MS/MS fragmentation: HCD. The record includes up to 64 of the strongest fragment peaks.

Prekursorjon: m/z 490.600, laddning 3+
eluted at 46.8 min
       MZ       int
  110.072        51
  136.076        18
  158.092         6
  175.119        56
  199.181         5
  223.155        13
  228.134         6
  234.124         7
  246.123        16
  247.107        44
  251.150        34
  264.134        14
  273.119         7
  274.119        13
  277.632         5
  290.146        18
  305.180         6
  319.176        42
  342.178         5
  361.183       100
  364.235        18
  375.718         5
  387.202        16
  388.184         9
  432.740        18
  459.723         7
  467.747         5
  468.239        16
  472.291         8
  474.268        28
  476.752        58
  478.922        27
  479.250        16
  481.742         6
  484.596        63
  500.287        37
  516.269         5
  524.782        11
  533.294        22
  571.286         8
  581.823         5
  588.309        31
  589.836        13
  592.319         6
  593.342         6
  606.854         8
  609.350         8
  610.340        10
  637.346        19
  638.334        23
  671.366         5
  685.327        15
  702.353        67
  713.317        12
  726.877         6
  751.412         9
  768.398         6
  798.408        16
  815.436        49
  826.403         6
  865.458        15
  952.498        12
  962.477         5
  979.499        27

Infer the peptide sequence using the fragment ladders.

The neutral mass is 1468.778 Da for the 3+ precursor at m/z 490.600.

y fragments, read from the C-terminus, starting with one water and one proton (19.018):
y1 175.119: +156.101 = R
y2 290.146: +115.027 = D
y3 361.183: +71.037 = A
y4 474.268: +113.085 = L/I
y5 588.309: +114.041 = N
y6 702.353: +114.044 = N
y7 815.436: +113.083 = L/I
y8 952.498: +137.062 = H
Delta mass, final y ion to intact peptide (MH+): 517.29 = a gap of unknown composition

From these steps alone: [517.29]HLNNLADR. Any L could be I.

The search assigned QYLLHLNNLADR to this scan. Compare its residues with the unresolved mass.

Gap 517.29 -> QYLL (517.290)
Peptide mass: 1468.779 Da (calculated).

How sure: confident
Fragment annotation: 110.072 = Imm-H, 136.076 = Imm-Y, 158.092 = y1-NH3+, 175.119 = y1+, 223.155 = int(LH-CO), 228.134 = int(LN), 251.150 = int(LH), 264.134 = a2+, 273.119 = y2-NH3+, 274.119 = b2-H2O+, 290.146 = y2+, 319.176 = b5-H2O++, 342.178 = int(LNN), 361.183 = y3+, 364.235 = int(LLH), 375.718 = b6-H2O++, 387.202 = b3-H2O+, 388.184 = b3-NH3+, 432.740 = b7-H2O++, 467.747 = y8-H2O++, 468.239 = y8-NH3++, 474.268 = y4+, 476.752 = y8++, 484.596 = precursor-H2O+++, 500.287 = b4-H2O+, 524.782 = y9-NH3++, 533.294 = y9++, 571.286 = y5-NH3+, 581.823 = b10-H2O++, 588.309 = y5+, 589.836 = y10++, 637.346 = b5-H2O+, 638.334 = b5-NH3+, 671.366 = y11++, 685.327 = y6-NH3+, 702.353 = y6+, 751.412 = b6-NH3+, 798.408 = y7-NH3+, 815.436 = y7+, 865.458 = b7-NH3+, 952.498 = y8+, 979.499 = b8-NH3+